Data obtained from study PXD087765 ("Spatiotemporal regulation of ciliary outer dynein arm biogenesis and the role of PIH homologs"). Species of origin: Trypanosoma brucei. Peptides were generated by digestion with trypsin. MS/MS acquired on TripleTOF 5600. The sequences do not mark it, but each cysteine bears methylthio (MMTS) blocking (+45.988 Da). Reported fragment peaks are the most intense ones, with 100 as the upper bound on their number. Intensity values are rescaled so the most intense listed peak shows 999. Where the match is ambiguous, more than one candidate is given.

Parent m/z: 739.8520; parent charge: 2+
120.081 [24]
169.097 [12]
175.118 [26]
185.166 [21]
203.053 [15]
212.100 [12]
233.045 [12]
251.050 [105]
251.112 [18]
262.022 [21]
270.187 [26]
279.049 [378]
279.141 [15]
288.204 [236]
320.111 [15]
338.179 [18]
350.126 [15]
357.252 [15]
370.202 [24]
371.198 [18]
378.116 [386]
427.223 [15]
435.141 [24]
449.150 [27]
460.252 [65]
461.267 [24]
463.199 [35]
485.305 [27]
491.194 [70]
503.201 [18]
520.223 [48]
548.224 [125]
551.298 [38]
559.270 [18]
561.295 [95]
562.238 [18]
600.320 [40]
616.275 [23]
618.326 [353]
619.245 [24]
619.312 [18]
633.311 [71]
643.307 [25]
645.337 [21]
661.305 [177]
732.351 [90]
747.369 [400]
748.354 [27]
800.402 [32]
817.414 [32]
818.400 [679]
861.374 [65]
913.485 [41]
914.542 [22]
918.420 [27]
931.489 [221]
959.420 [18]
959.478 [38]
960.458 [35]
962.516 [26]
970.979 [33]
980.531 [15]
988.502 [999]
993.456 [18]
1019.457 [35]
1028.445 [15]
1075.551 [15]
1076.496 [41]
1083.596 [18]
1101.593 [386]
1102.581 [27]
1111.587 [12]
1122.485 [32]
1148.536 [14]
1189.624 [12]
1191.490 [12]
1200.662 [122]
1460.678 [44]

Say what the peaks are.
175.118 y1
288.204 y2
460.252 y4
561.295 y5
618.326 y6
747.369 y7
818.400 y8
931.489 y9
988.502 y10
1101.593 y11
551.298 y11++
1200.662 y12
279.049 b2
378.116 b3
491.194 b4
548.224 b5
661.305 b6
732.351 b7
861.374 b8
918.420 b9
1019.457 b10
1076.496 b11
1191.490 b12
600.320 y6-H2O
800.402 y8-H2O
913.485 y9-H2O
1083.596 y11-H2O
643.307 b6-H2O
251.050 a2
350.126 a3
463.199 a4
520.223 a5
633.311 a6
270.187 internal VLG
371.198 internal GLAE
1102.581 y11 isotope

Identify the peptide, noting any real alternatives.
{"CEVLGLAEGTGDLR": "99%"}

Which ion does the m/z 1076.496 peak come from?
m/z 1076.496 is labelled b11, which refers to the first 11 residues (CEVLGLAEGTG), charge 1+.